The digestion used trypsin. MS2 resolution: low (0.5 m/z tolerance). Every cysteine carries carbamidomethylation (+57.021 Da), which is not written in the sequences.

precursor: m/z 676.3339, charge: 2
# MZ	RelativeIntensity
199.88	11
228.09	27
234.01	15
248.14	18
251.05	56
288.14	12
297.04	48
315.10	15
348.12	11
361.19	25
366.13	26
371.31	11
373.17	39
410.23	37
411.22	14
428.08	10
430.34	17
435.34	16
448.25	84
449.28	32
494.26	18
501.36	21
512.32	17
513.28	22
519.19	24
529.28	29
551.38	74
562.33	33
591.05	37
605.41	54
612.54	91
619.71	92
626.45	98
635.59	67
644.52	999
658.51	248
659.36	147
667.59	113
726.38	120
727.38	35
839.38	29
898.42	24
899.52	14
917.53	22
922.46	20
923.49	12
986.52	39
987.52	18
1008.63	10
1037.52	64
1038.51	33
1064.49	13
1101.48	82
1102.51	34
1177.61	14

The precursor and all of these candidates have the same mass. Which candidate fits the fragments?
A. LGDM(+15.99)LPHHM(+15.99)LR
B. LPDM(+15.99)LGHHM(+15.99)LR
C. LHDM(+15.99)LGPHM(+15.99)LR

C fits best. Matched b and y ions per candidate: 7 for A, 7 for B and 15 for C.

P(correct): 0.99
Ion assignments: b2 at 251.05; b3 at 366.13; b4 at 513.28; y9++ at 551.38; y10++ at 619.71; b5 at 626.45; p-H2O++ at 667.59; y6 at 726.38; y6 iso1 at 727.38; y7 at 839.38; b8 at 917.53; y8 at 986.52; y8 iso1 at 987.52; b9 at 1064.49; y9 at 1101.48; y9 iso1 at 1102.51